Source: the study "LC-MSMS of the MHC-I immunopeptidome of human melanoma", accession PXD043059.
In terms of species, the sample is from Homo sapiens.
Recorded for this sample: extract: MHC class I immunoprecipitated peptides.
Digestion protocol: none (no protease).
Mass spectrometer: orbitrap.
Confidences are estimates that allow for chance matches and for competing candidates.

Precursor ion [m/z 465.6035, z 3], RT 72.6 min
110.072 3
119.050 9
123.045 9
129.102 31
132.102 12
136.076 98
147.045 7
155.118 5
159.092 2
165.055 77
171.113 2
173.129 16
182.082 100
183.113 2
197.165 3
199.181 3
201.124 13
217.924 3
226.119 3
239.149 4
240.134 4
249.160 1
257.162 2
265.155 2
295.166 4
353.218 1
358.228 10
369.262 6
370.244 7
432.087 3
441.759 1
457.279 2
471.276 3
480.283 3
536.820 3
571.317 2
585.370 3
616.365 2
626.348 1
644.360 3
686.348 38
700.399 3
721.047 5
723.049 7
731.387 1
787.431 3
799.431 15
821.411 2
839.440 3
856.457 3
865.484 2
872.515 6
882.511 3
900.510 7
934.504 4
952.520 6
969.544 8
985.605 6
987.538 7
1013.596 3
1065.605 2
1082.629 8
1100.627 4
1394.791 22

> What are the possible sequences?
KQLSKDSILSLY
Estimated probability: 99%

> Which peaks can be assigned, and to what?
immonium Y = 136.076, internal-LS-CO = 173.129, y1 = 182.082, internal-LS-H2O = 183.113, internal-LS = 201.124, b2-H2O = 239.149, b2-NH3 = 240.134, b2 = 257.162, y2 = 295.166, b3-NH3 = 353.218, b3 = 370.244, b8-H2O++ = 441.759, b4 = 457.279, b5 = 585.370, b6 = 700.399, b7 = 787.431, a8 = 872.515, b8-H2O = 882.511, b8 = 900.510, a9 = 985.605, b9 = 1013.596, b10-H2O = 1082.629, b10 = 1100.627, p = 1394.791

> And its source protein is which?
Stromal membrane-associated protein 1 (SMAP1, Q8IYB5), residues 298 to 309; it is shared, with other genes numbering 1.